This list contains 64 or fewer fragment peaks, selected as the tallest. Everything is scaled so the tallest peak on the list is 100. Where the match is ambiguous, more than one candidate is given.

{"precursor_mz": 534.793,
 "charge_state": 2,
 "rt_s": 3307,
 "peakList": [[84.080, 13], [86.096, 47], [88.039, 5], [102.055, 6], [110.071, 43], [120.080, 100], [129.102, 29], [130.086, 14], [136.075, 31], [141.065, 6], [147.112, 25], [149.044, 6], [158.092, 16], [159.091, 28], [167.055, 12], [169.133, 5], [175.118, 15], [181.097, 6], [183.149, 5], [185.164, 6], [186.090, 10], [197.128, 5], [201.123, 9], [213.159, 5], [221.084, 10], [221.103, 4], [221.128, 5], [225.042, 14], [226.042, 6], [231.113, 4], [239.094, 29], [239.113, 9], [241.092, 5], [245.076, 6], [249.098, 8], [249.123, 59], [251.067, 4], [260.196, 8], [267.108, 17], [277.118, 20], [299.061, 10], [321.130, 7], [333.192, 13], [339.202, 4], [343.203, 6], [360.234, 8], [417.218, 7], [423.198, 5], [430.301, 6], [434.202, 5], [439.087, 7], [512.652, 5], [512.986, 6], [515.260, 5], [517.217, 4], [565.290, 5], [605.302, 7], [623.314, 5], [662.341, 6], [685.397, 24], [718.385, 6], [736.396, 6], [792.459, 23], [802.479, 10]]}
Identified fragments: K-NH3 immonium 84.08, L/I immonium 86.10, E immonium 102.06, F immonium 120.08, y_1-H2O 129.10, y_1-NH3 130.09, y_1 147.11, a_2 249.12, y_2 260.20, b_2 277.12, y_4 430.30, y_8 792.46
Peptide candidates:
#1 FEGSAFAVIK (tentative, 55%)
Observed mass: 1067.571 Da

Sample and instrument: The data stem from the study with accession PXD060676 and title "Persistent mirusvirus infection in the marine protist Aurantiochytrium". Conditions of this sample: organism: Aurantiochytrium limacinum; strain: ATCC MYA-1381. The digest was prepared with trypsin. The instrument was Orbitrap Fusion Lumos, and the fragmentation method was HCD.